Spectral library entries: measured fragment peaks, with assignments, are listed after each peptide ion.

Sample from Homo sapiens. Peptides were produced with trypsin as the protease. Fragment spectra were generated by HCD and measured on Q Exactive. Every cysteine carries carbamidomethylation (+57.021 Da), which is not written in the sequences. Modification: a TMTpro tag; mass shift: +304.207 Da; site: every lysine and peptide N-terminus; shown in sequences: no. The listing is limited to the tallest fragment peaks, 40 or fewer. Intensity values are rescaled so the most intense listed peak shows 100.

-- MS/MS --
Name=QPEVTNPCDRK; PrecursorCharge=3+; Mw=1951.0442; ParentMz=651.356
mz | int | ion
433.272 | 100 | b1
110.071 | 41 | 
230.170 | 31 | 
305.214 | 28 | whole tag
451.319 | 17 | y1
405.277 | 15 | a1
388.287 | 14 | 
1520.785 | 12 | 
233.180 | 12 | 
899.969 | 11 | 
323.224 | 10 | 
301.170 | 9 | 
227.102 | 9 | 
659.369 | 9 | b3
896.963 | 9 | 
607.420 | 8 | y2
815.457 | 8 | 
232.176 | 8 | 
301.158 | 7 | 
1364.665 | 7 | 
1360.631 | 7 | 
1195.621 | 7 | 
101.071 | 7 | imm(Q)
1773.268 | 6 | 
958.994 | 6 | 
322.241 | 6 | 
758.436 | 6 | b4
1251.178 | 6 | 
507.363 | 5 | 
896.463 | 5 | 
507.168 | 5 | 
757.660 | 5 | 
1362.661 | 5 | 
633.379 | 5 | 
363.564 | 5 | 
326.171 | 5 | internal PEV
363.444 | 5 | 
251.203 | 5 | 
304.213 | 5 | y2²⁺
957.151 | 5 | 
Confidence: 0.99

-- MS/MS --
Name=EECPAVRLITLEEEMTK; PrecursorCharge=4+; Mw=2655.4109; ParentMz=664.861
mz | int | ion
552.367 | 100 | y2
451.319 | 90 | y1
102.055 | 46 | imm(E)
104.053 | 39 | imm(M)
259.092 | 25 | internal EE
988.013 | 25 | b14²⁺ M+1
858.970 | 23 | b12²⁺ M+1
923.491 | 22 | b13²⁺ M+1
683.407 | 21 | y3
241.081 | 18 | internal EE-H2O
794.447 | 16 | y4-H2O
858.469 | 14 | b12²⁺
340.150 | 12 | 
987.511 | 11 | b14²⁺
439.218 | 10 | 
922.990 | 10 | b13²⁺
793.947 | 10 | b11²⁺
737.907 | 10 | b10²⁺ M+1
233.095 | 9 | internal MT
686.882 | 7 | b9²⁺
388.287 | 7 | 
737.405 | 7 | b10²⁺
538.286 | 7 | 
276.687 | 7 | y2²⁺
305.214 | 6 | whole tag
230.170 | 6 | 
563.299 | 6 | b2
434.256 | 6 | b1
833.413 | 6 | 
381.692 | 5 | 
723.330 | 5 | b3
333.202 | 5 | y3-H2O²⁺
215.139 | 5 | internal IT
231.097 | 5 | internal EE-CO
205.100 | 5 | internal MT-CO
728.902 | 4 | 
243.133 | 4 | internal LE
388.717 | 4 | 
812.450 | 4 | y4
562.351 | 4 | 
Confidence: 0.99